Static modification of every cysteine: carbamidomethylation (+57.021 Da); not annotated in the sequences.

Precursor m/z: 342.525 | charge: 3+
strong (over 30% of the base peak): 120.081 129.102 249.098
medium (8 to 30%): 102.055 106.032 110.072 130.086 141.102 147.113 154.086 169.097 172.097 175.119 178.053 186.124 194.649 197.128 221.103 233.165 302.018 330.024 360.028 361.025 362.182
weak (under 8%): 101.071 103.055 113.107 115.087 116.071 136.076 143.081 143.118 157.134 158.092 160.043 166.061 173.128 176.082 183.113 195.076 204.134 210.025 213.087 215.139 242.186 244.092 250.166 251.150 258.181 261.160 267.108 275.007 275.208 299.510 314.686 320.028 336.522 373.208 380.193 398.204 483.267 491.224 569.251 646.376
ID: EHLEELKK
Est. probability: 99%
Modifications: none
Molecular formula: C45H76N12O15
Calculated mass: 1024.5553 Da
Intensity explained: 33%
Cleavages seen: 6 of 7
Measured neutral mass: 1024.553 Da
Assigned peaks:
  102.055 a1
  110.072 Imm-H
  129.102 y1-H2O
  130.086 y1-NH3
  147.113 y1
  194.649 y3 2+
  249.098 b2-H2O
  250.166 y4-H2O 2+
  258.181 y2-NH3
  267.108 b2
  275.208 y2
  299.510 y7 3+
  314.686 y5-H2O 2+
  336.522 prec-H2O 3+
  362.182 b3-H2O
  380.193 b3
  491.224 b4-H2O
  646.376 y5

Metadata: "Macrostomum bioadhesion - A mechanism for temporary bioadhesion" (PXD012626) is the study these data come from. Taxon: Macrostomum lignano. Experimental condition: strain: DV1; material: adhesive footprints. Digestion enzyme: trypsin. Recorded with HCD fragmentation (instrument: Q Exactive).